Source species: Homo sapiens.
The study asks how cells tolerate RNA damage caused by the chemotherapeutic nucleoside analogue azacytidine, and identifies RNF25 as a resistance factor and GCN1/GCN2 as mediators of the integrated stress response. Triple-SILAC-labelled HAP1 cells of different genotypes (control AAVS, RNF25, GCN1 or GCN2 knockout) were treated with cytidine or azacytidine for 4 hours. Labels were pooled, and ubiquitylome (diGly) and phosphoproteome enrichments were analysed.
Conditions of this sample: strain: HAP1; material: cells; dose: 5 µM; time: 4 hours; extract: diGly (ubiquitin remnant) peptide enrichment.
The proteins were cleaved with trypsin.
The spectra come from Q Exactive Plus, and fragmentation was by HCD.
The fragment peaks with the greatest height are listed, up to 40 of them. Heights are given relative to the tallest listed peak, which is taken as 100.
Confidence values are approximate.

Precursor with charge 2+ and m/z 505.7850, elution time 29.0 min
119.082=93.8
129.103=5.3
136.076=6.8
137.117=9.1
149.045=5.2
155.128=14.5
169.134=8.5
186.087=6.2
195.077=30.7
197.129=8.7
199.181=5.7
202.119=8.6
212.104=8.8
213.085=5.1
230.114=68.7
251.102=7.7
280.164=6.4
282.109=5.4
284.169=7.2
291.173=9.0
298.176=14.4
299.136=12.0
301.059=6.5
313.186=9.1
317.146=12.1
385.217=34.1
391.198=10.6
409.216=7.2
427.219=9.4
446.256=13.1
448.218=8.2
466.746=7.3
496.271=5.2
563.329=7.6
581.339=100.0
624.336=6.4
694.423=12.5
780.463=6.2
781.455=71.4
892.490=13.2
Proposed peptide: TQSLPVTEK[Label:13C(6)15N(2)]
Confidence in the match: 99%
Molecular formula: C37[13C]6H75N9[15N]2O16 | Calculated monoisotopic mass: 1009.5535 Da | Cleavages seen: 6 of 8 | Source protein: Anillin (ANLN, Q9NQW6) | Organism: Homo sapiens | Residues whose order the peaks leave open: T1-Q2, P5-V6
Labelled peaks: 137.117 [y1-H2O] | 155.128 [y1] | 169.134 [int(PV-CO)] | 197.129 [int(PV)] | 202.119 [a2] | 212.104 [b2-H2O] | 213.085 [b2-NH3] | 230.114 [b2] | 280.164 [int(SLP-H2O)] | 284.169 [y2] | 291.173 [y5 2+] | 298.176 [int(SLP)] | 299.136 [b3-H2O] | 317.146 [b3] | 385.217 [y3] | 427.219 [int(PVTE)] | 446.256 [y8-H2O 2+] | 563.329 [y5-H2O] | 581.339 [y5] | 694.423 [y6] | 781.455 [y7] | 892.490 [y8-NH3]